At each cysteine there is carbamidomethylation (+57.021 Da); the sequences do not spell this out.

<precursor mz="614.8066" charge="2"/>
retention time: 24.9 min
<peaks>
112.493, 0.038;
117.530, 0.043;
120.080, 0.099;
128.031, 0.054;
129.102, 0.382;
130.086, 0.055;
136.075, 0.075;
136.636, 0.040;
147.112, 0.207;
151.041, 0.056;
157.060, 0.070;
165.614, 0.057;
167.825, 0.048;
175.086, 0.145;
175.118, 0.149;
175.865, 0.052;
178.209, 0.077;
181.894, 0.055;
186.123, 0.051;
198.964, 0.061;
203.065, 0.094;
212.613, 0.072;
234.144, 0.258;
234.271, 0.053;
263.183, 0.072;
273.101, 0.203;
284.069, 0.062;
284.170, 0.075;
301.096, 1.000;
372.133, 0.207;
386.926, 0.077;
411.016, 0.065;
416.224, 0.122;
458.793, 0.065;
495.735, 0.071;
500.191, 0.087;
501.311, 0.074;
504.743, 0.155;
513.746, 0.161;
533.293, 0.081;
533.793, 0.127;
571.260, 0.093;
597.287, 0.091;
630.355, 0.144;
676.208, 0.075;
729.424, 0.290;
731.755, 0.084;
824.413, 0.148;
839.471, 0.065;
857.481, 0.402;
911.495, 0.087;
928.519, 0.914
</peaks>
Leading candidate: M[Dioxidation]HAQVENVLR
Reliability: 0.90
Lower-ranked matches: none close
PTMs: dioxidation on M1; Molecular formula: C50H85N17O17S; From protein: histidine kinase (Fjoh_3461, A5FE88); Location: 354-363; Taxon: Flavobacterium johnsoniae; Residues the ladder does not order: N7-L9
Annotated peaks: {"y1 +R": 175.118, "y4 +NVL": 501.311, "y5 +E": 630.355, "y6 +V": 729.424, "y7 +Q": 857.481, "y8 +A": 928.519, "y9++ +H": 533.293, "b2 +M[Dioxidation]H": 301.096, "b3 +A": 372.133, "b4 +Q": 500.191, "y7-H2O": 839.471, "y8-NH3": 911.495, "a2": 273.101}

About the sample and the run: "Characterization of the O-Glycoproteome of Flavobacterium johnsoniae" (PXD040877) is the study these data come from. Biological source: Flavobacterium johnsoniae UW101. Experimental condition: strain: UW101; extract: SDS-PAGE gel bands, trypsin digest. Digest: trypsin. Analysis was carried out on Orbitrap Fusion Lumos.